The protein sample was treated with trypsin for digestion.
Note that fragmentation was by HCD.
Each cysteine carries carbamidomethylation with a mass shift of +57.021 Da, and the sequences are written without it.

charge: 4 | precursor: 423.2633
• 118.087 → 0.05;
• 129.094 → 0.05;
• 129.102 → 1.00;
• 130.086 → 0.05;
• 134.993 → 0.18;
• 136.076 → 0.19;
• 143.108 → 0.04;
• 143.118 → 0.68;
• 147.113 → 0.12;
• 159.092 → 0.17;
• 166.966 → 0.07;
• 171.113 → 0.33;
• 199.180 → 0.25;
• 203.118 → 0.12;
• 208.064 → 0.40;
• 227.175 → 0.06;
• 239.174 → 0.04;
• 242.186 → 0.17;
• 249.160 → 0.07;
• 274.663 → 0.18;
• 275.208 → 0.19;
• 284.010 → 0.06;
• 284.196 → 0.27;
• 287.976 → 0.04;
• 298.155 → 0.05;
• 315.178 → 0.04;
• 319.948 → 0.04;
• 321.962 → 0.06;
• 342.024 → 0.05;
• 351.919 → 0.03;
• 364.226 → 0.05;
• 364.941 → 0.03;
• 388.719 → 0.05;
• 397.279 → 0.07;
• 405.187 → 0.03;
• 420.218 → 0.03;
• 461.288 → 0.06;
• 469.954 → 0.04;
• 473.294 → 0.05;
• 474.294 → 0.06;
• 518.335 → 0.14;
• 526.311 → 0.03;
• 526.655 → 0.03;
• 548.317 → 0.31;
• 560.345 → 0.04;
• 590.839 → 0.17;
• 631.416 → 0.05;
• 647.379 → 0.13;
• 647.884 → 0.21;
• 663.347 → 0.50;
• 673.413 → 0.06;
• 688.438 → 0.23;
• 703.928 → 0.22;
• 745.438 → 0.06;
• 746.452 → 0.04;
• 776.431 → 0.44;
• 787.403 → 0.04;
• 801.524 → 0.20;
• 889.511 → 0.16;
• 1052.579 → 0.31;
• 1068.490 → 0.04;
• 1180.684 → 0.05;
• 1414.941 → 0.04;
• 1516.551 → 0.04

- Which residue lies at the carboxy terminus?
  Lysine, K.

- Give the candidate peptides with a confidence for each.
  LGLLLKYILDSWKK
Reliability: very strong, 99%

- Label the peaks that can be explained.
  129.102 y(1)-18
130.086 y(1)-17
136.076 immonium Y
143.118 a(2)
147.113 y(1)
159.092 immonium W
171.113 b(2)
199.180 internal-LL-28
227.175 internal-LL
242.186 internal-LK
274.663 y(4)^2
275.208 y(2)
284.196 b(3)
388.719 y(6)^2
397.279 b(4)
461.288 y(3)
518.335 internal-LLKY
548.317 y(4)
590.839 y(9)^2
647.379 y(10)^2
663.347 y(5)
703.928 y(11)^2
776.431 y(6)
801.524 b(7)
889.511 y(7)
1052.579 y(8)
1180.684 y(9)

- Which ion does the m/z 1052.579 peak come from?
  m/z 1052.579 is due to y(8), that is, the last 8 residues (YILDSWKK), charge 1+.

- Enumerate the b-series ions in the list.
  b2, b3, b4 and b7.